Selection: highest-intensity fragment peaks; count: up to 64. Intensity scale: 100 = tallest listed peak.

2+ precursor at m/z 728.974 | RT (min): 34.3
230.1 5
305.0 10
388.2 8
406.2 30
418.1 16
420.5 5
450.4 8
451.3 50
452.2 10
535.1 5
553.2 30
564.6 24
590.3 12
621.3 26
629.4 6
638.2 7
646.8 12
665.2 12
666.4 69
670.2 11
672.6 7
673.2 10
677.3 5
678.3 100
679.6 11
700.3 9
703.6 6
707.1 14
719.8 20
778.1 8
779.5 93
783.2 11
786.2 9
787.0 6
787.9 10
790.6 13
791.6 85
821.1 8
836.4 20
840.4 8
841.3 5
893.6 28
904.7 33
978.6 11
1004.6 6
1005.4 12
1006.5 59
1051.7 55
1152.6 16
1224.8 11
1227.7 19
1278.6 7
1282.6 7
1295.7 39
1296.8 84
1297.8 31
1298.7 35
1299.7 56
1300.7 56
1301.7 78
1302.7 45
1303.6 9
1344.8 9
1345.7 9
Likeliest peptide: [+304.2054]-TFILGGLK[+304.2054] [almost certain]
Modified residues: an iTRAQ 8-plex tag on the N-terminus and an iTRAQ 8-plex tag on K8 | Bonds covered: 7 of 7 | Protein's organism: Saccharomyces cerevisiae | Measured neutral mass: 1455.933 Da | Order not fixed by the main ion series: none
Fragment assignments: y4+ = 678.3 | b4+ = 779.5 | y5+ = 791.6 | b3+ = 666.4 | b7+ = 1006.5 | y7+ = 1051.7 | y1+ = 451.3 | y6+ = 904.7 | b1+ = 406.2 | b2+ = 553.2 | b6+ = 893.6 | y3+ = 621.3 | y2+ = 564.6 | prec-H2O++ = 719.8 | b5+ = 836.4 | a7+ = 978.6 | y1+ iso1 = 452.2 | a3+ = 638.2 | b2-H2O+ = 535.1

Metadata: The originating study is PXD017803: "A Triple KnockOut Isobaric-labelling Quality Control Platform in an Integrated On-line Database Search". The biological material was derived from Saccharomyces cerevisiae. Digestion enzyme: trypsin. Precursors were fragmented using CID. Fragment m/z values are accurate only to about 0.5.